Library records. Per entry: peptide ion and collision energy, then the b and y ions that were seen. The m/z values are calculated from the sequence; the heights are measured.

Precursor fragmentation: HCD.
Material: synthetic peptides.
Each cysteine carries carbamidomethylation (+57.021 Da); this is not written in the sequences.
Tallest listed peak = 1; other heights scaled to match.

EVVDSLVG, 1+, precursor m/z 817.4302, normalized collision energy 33
[
229.1183,1.000 (b2)
530.2457,0.470 (b5)
328.1867,0.360 (b3)
643.3297,0.340 (b6)
443.2137,0.310 (b4)
175.1077,0.110 (y2)
288.1918,0.030 (y3)
742.3981,0.030 (b7)
]

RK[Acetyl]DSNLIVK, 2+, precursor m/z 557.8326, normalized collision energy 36
[
756.3999,1.000 (b6)
643.3158,0.810 (b5)
869.4839,0.500 (b7)
147.1128,0.440 (y1)
246.1812,0.420 (y2)
378.7036,0.180 (b6++)
442.2408,0.140 (b3)
968.5524,0.110 (b8)
322.1616,0.070 (b5++)
359.2653,0.050 (y3)
529.2729,0.030 (b4)
327.2139,0.020 (b2)
673.4243,0.020 (y6)
265.1401,0.010 (b4++)
435.2456,0.010 (b7++)
]

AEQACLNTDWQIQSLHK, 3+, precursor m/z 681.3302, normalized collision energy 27
[
857.4225,1.000 (y14++)
821.9039,0.750 (y13++)
201.0870,0.650 (b2)
741.8886,0.500 (y12++)
921.4518,0.490 (y15++)
329.1456,0.480 (b3)
685.3466,0.460 (y11++)
725.4304,0.380 (y6)
612.3464,0.340 (y5)
484.2878,0.240 (y4)
853.4890,0.220 (y7)
1039.5684,0.210 (y8)
400.1827,0.200 (b4)
284.1717,0.180 (y2)
628.3251,0.150 (y10++)
520.2878,0.140 (y8++)
1154.5953,0.120 (y9)
1255.6429,0.110 (y10)
147.1128,0.090 (y1)
1369.6859,0.090 (y11)
560.2133,0.080 (b5)
577.8013,0.060 (y9++)
673.2974,0.060 (b6)
1003.4149,0.060 (b9)
363.2189,0.050 (y6++)
397.2558,0.050 (y3)
787.3403,0.030 (b7)
427.2481,0.020 (y7++)
985.9731,0.020 (y16++)
1482.7699,0.020 (y12)
]

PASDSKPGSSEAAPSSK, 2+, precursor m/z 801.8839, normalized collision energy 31
[
1017.4847,1.000 (y11)
418.2296,0.540 (y4)
586.2831,0.490 (b6)
371.1561,0.310 (b4)
1185.5382,0.260 (b13)
458.1881,0.170 (b5)
717.8390,0.150 (y15++)
753.3575,0.130 (y16++)
169.0972,0.090 (b2)
234.1448,0.090 (y2)
256.1292,0.080 (b3)
489.2667,0.080 (y5)
560.3038,0.070 (y6)
1145.5797,0.070 (y12)
1232.6117,0.070 (y13)
920.4319,0.060 (y10)
616.8095,0.050 (y13++)
1114.5011,0.050 (b12)
321.1768,0.040 (y3)
776.3785,0.040 (y8)
147.1128,0.030 (y1)
683.3359,0.030 (b7)
728.8312,0.030 (b16++)
1043.4640,0.030 (b11)
1434.6707,0.030 (y15)
509.2460,0.020 (y11++)
557.7542,0.020 (b12++)
573.2935,0.020 (y12++)
593.2728,0.020 (b13++)
674.3230,0.020 (y14++)
689.3464,0.020 (y7)
863.4105,0.020 (y9)
1347.6387,0.020 (y14)
]

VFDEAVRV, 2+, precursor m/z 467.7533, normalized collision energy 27
[
688.3624,1.000 (y6)
835.4308,0.290 (y7)
573.3355,0.200 (y5)
247.1441,0.190 (b2)
444.2929,0.130 (y4)
362.1711,0.060 (b3)
418.2191,0.060 (y7++)
373.2558,0.050 (y3)
274.1874,0.040 (y2)
409.2138,0.020 (b7++)
817.4203,0.020 (b7)
]

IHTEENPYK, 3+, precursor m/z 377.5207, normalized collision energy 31
[
251.1503,1.000 (b2)
407.2289,0.870 (y3)
310.1761,0.700 (y2)
204.1181,0.620 (y3++)
147.1128,0.390 (y1)
352.1979,0.290 (b3)
481.2405,0.210 (b4)
610.2831,0.140 (b5)
521.2719,0.040 (y4)
724.3260,0.030 (b6)
241.1239,0.010 (b4++)
]

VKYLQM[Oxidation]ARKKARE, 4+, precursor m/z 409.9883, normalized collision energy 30
[
567.3140,1.000 (y9++)
513.2925,0.810 (y12+++)
623.8561,0.700 (y10++)
470.5942,0.570 (y11+++)
567.8262,0.500 (b9++)
503.2936,0.430 (y4)
705.3878,0.430 (y11++)
429.7670,0.270 (y7++)
416.2398,0.160 (y10+++)
503.7787,0.160 (b8++)
148.0604,0.090 (y1)
228.1707,0.090 (b2)
394.2485,0.090 (y6++)
375.1987,0.070 (y3)
391.2340,0.070 (b3)
378.5451,0.040 (y9+++)
631.3886,0.040 (y5)
]

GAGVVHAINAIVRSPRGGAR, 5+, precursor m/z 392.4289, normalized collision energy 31
[
525.6377,1.000 (y15+++)
479.9514,0.930 (y14+++)
456.2724,0.300 (y13+++)
186.0873,0.150 (b3)
129.0659,0.070 (b2)
175.1190,0.070 (y1)
719.4235,0.070 (y14++)
418.5777,0.060 (y12+++)
683.9049,0.060 (y13++)
558.6605,0.050 (y16+++)
627.3629,0.050 (y12++)
360.1990,0.040 (y4)
350.6961,0.030 (y7++)
307.1801,0.020 (y6++)
478.2809,0.020 (y9++)
534.8229,0.020 (y10++)
570.3414,0.020 (y11++)
285.1557,0.010 (b4)
]

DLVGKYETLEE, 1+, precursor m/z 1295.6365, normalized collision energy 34
[
229.1183,1.000 (b2)
676.3665,0.860 (b6)
328.1867,0.540 (b3)
805.4091,0.520 (b7)
385.2082,0.300 (b4)
513.3031,0.260 (b5)
906.4567,0.190 (b8)
968.4571,0.190 (y8)
1019.5408,0.140 (b9)
911.4357,0.110 (y7)
1148.5834,0.100 (b10)
1067.5255,0.050 (y9)
277.1030,0.040 (y2)
491.2348,0.040 (y4)
390.1871,0.030 (y3)
783.3407,0.030 (y6)
1180.6096,0.030 (y10)
620.2773,0.020 (y5)
]